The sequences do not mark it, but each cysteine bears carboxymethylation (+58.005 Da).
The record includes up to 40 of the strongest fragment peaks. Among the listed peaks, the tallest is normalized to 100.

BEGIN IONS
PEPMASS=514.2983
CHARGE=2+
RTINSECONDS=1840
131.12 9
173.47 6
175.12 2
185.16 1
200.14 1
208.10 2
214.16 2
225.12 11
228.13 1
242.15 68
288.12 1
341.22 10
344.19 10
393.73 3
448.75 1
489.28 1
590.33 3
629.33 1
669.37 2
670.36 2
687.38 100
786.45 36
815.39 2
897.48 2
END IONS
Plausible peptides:
1) LQVPTSQVR	very high
Mods: none; Chemical formula: C44H78N14O14; Precursor error: -0.1 ppm; Matched intensity: 92%; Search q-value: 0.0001; Observed mass: 1026.582 Da
Fragment ions: 175.12 y1, 489.28 y4, 590.33 y5, 687.38 y6, 344.19 y6++, 786.45 y7, 393.73 y7++, 242.15 b2, 341.22 b3, 669.37 y6-H2O, 670.36 y6-NH3, 897.48 y8-NH3, 448.75 y8-H2O++, 225.12 b2-NH3, 214.16 a2, 200.14 internal QV-CO, 228.13 internal QV

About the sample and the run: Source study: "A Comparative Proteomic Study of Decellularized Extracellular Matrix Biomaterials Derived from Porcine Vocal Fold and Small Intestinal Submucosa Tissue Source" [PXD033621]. The sample was sourced from Sus scrofa. The sample: material: vocal fold; treatment: decellularized. Enzyme: trypsin. Source instrument: Orbitrap Fusion.